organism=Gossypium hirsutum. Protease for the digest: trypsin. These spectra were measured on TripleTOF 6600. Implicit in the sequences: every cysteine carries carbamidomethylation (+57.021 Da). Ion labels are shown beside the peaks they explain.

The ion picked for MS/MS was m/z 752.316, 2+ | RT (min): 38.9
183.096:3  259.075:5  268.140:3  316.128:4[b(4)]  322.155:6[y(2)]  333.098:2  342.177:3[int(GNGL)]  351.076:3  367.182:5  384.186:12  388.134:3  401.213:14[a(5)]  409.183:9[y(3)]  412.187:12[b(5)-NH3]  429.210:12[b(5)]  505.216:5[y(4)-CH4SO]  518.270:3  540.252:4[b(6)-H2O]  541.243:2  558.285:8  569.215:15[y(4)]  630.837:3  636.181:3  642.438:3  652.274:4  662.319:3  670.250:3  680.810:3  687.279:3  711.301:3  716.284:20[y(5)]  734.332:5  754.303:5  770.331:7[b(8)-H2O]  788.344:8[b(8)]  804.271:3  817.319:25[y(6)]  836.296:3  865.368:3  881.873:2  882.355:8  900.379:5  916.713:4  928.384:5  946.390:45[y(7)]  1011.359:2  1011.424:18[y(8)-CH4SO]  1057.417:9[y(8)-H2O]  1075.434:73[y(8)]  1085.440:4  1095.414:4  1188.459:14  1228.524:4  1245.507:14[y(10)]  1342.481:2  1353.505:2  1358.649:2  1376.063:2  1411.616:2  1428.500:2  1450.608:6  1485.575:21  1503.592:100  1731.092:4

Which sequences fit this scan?
SGNGLEETFCSM[+15.9949]R [very high]

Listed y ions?
y2, y3, y4, y5, y6, y7, y8 and y10.